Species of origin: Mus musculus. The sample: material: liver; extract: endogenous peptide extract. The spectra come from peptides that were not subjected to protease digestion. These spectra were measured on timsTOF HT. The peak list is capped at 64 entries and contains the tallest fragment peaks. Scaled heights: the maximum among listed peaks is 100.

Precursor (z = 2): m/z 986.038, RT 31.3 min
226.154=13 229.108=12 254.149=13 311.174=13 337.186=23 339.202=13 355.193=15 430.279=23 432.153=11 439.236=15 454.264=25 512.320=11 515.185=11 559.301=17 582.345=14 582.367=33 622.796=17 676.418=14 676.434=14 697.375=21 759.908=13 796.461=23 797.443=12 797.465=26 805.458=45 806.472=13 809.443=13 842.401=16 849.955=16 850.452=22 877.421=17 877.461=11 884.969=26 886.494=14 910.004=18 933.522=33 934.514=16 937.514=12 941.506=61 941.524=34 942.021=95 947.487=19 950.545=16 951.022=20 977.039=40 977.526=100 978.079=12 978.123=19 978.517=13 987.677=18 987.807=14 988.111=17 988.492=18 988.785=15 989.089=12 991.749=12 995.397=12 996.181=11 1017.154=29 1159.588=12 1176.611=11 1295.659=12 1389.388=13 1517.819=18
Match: PGVTVKDVNQQEFVRALA
Reliability: 0.99
Modified residues: none; Molecular formula: C87H143N25O27; Monoisotopic mass: 1970.0585 Da; Intensity explained: 44%; Bond coverage: 13 of 17; Protein's organism: Mus musculus; Precursor neutral mass: 1970.061 Da; Stretches of unproven order: G2-V3, N9-Q10, F13-V14, R15-A16
Peak labels: a3 = 226.154, b3 = 254.149, b4-18 = 337.186, b4 = 355.193, y4 = 430.279, b5 = 454.264, y5-17 = 512.320, b6 = 582.367, y6 = 676.418, b7 = 697.375, b8 = 796.461, y7 = 805.458, y15-18(2+) = 850.452, b16(2+) = 884.969, y8 = 933.522, y17(2+) = 937.514, b17(2+) = 941.506, precursor-18(2+) = 977.039, precursor-17(2+) = 977.526, b12 = 1295.659, y13 = 1517.819